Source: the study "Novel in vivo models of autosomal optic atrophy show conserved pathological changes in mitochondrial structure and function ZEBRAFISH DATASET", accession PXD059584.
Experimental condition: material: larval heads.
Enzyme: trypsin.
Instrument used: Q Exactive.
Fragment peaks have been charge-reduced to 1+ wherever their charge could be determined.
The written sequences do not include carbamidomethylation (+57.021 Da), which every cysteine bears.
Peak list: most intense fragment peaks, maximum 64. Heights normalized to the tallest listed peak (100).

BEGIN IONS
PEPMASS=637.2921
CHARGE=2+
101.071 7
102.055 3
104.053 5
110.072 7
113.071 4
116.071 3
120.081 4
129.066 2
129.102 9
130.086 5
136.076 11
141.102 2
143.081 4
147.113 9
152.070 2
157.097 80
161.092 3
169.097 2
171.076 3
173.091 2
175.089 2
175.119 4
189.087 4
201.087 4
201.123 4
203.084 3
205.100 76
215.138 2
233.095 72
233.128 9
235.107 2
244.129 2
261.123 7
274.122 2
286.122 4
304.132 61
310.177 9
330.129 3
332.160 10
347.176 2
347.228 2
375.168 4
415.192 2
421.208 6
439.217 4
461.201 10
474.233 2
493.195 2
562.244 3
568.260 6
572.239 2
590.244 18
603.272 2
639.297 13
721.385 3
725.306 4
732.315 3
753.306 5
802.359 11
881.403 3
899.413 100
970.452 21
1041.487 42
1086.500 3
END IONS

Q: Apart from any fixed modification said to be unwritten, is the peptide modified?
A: None.

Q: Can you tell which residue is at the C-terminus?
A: Lysine, i.e. K.

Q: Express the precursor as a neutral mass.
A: Take the m/z, subtract 1.00728, multiply what remains by 2, and you get 1272.570 Da.

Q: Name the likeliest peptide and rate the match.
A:
- TMAAPYAEEYK (firm, 99%)

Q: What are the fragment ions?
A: Imm-E (102.06); Imm-M (104.05); y1-H2O (129.10); y1-NH3 (130.09); Imm-Y (136.08); internal AP-CO (141.10); internal AA (143.08); y1 (147.11); internal AP (169.10); internal AE-CO (173.09); internal MA-CO (175.09); internal AE (201.09); internal MA (203.08); a2 (205.10); b2 (233.10); internal PY-CO (233.13); internal YA (235.11); internal PY (261.12); internal MAA (274.12); b3-H2O (286.12); b3 (304.13); y2 (310.18); internal AEE (330.13); internal APY (332.16); a4 (347.18); b4 (375.17); y3-H2O (421.21); y3 (439.22); internal PYAE (461.20); internal YAEE (493.20); y4 (568.26); internal PYAEE (590.24); y5 (639.30); internal PYAEEY (753.31); y6 (802.36); y7-H2O (881.40); y7 (899.41); y8 (970.45); y9 (1041.49)